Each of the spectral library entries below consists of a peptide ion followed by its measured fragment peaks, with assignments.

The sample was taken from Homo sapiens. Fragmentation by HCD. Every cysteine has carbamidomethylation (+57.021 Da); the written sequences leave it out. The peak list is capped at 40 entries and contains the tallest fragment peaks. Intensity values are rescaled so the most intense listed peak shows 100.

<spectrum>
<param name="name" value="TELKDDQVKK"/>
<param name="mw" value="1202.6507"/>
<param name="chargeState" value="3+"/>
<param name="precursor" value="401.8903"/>
<peaks>
<pt mz="129.102" rel="100" annotation="y1-H2O+"/>
<pt mz="130.086" rel="26" annotation="y1-NH3+"/>
<pt mz="140.071" rel="15"/>
<pt mz="147.113" rel="29" annotation="y1+"/>
<pt mz="159.076" rel="6"/>
<pt mz="168.065" rel="10"/>
<pt mz="175.119" rel="7"/>
<pt mz="185.092" rel="13"/>
<pt mz="203.103" rel="51" annotation="a2+"/>
<pt mz="215.139" rel="7"/>
<pt mz="231.097" rel="24" annotation="b2+"/>
<pt mz="242.186" rel="5" annotation="internal LK"/>
<pt mz="248.161" rel="6"/>
<pt mz="275.208" rel="12" annotation="y2+"/>
<pt mz="343.172" rel="7"/>
<pt mz="359.120" rel="9" annotation="internal DDQ"/>
<pt mz="374.277" rel="6" annotation="y3+"/>
<pt mz="396.221" rel="6"/>
<pt mz="422.232" rel="10" annotation="y7-NH3++"/>
<pt mz="430.745" rel="20" annotation="y7++"/>
<pt mz="478.780" rel="7"/>
<pt mz="485.310" rel="7" annotation="y4-NH3+"/>
<pt mz="487.288" rel="35" annotation="y8++"/>
<pt mz="525.313" rel="6"/>
<pt mz="526.323" rel="6"/>
<pt mz="542.803" rel="14" annotation="y9-H2O++"/>
<pt mz="543.306" rel="14" annotation="y9-H2O++ isotope"/>
<pt mz="551.810" rel="6" annotation="y9++"/>
<pt mz="552.313" rel="6" annotation="y9++ isotope"/>
<pt mz="553.310" rel="10"/>
<pt mz="554.312" rel="10"/>
<pt mz="611.343" rel="5"/>
<pt mz="617.360" rel="7" annotation="y5+"/>
<pt mz="637.350" rel="8"/>
<pt mz="654.353" rel="6"/>
<pt mz="655.359" rel="13"/>
<pt mz="714.379" rel="6" annotation="y6-H2O+"/>
<pt mz="715.363" rel="6" annotation="y6-NH3+"/>
<pt mz="732.389" rel="34" annotation="y6+"/>
<pt mz="860.482" rel="10" annotation="y7+"/>
</peaks>
</spectrum>
Estimated confidence: secure, 99%

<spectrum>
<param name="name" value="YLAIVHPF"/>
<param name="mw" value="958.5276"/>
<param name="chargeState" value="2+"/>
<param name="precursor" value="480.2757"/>
<peaks>
<pt mz="110.073" rel="24" annotation="immonium H"/>
<pt mz="116.054" rel="2"/>
<pt mz="134.994" rel="2"/>
<pt mz="136.077" rel="100" annotation="immonium Y"/>
<pt mz="150.989" rel="7"/>
<pt mz="157.135" rel="2" annotation="internal LA-CO"/>
<pt mz="177.005" rel="3"/>
<pt mz="185.130" rel="3" annotation="internal LA"/>
<pt mz="209.141" rel="6" annotation="internal VH-CO"/>
<pt mz="217.133" rel="2"/>
<pt mz="223.065" rel="2"/>
<pt mz="235.120" rel="3" annotation="internal HP"/>
<pt mz="237.136" rel="9" annotation="internal VH"/>
<pt mz="249.162" rel="86" annotation="a2+"/>
<pt mz="263.141" rel="22" annotation="y2+"/>
<pt mz="277.157" rel="22" annotation="b2+"/>
<pt mz="299.065" rel="2"/>
<pt mz="348.194" rel="7" annotation="b3+"/>
<pt mz="350.221" rel="10" annotation="internal IVH"/>
<pt mz="357.070" rel="2"/>
<pt mz="364.179" rel="2"/>
<pt mz="378.217" rel="2"/>
<pt mz="382.190" rel="14" annotation="y3-H2O+"/>
<pt mz="383.198" rel="2"/>
<pt mz="393.263" rel="19"/>
<pt mz="400.201" rel="17" annotation="y3+"/>
<pt mz="421.259" rel="47" annotation="internal AIVH"/>
<pt mz="423.837" rel="3"/>
<pt mz="435.964" rel="26"/>
<pt mz="436.961" rel="2"/>
<pt mz="454.976" rel="6"/>
<pt mz="464.963" rel="2"/>
<pt mz="499.271" rel="7" annotation="y4+"/>
<pt mz="506.351" rel="3"/>
<pt mz="534.345" rel="8"/>
<pt mz="605.873" rel="2"/>
<pt mz="612.355" rel="6" annotation="y5+"/>
<pt mz="663.383" rel="2"/>
<pt mz="683.394" rel="42" annotation="y6+"/>
<pt mz="796.478" rel="7" annotation="y7+"/>
</peaks>
</spectrum>
Estimated confidence: secure, 99%

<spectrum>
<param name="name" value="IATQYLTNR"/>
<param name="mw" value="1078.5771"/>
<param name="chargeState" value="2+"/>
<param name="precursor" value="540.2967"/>
<peaks>
<pt mz="119.081" rel="4"/>
<pt mz="157.133" rel="26" annotation="a2+"/>
<pt mz="173.092" rel="4" annotation="internal AT"/>
<pt mz="185.128" rel="43" annotation="b2+"/>
<pt mz="187.144" rel="14" annotation="internal LT-CO"/>
<pt mz="195.076" rel="5"/>
<pt mz="212.102" rel="7" annotation="internal TQ-H2O"/>
<pt mz="215.139" rel="5" annotation="internal LT"/>
<pt mz="230.113" rel="30" annotation="internal TQ"/>
<pt mz="286.175" rel="11" annotation="b3+"/>
<pt mz="289.162" rel="9" annotation="y2+"/>
<pt mz="370.687" rel="22"/>
<pt mz="388.704" rel="8" annotation="y6-H2O++"/>
<pt mz="390.209" rel="31" annotation="y3+"/>
<pt mz="393.175" rel="5" annotation="internal TQY"/>
<pt mz="396.224" rel="8" annotation="b4-H2O+"/>
<pt mz="397.710" rel="3" annotation="y6++"/>
<pt mz="409.193" rel="6"/>
<pt mz="414.234" rel="5" annotation="b4+"/>
<pt mz="430.718" rel="5"/>
<pt mz="439.229" rel="31" annotation="y7-H2O++"/>
<pt mz="448.234" rel="50" annotation="y7++"/>
<pt mz="474.747" rel="21" annotation="y8-H2O++"/>
<pt mz="503.292" rel="47" annotation="y4+"/>
<pt mz="522.779" rel="14"/>
<pt mz="523.775" rel="4"/>
<pt mz="531.290" rel="91" annotation="precursor-H2O++"/>
<pt mz="577.297" rel="7" annotation="b5+"/>
<pt mz="643.316" rel="5"/>
<pt mz="666.356" rel="100" annotation="y5+"/>
<pt mz="740.370" rel="7"/>
<pt mz="777.394" rel="6" annotation="y6-NH3+"/>
<pt mz="794.413" rel="38" annotation="y6+"/>
<pt mz="824.446" rel="5"/>
<pt mz="867.420" rel="15"/>
<pt mz="868.401" rel="10"/>
<pt mz="878.441" rel="4" annotation="y7-NH3+"/>
<pt mz="895.462" rel="75" annotation="y7+"/>
<pt mz="948.486" rel="3" annotation="y8-H2O+"/>
<pt mz="966.498" rel="32" annotation="y8+"/>
</peaks>
</spectrum>
Estimated confidence: secure, 99%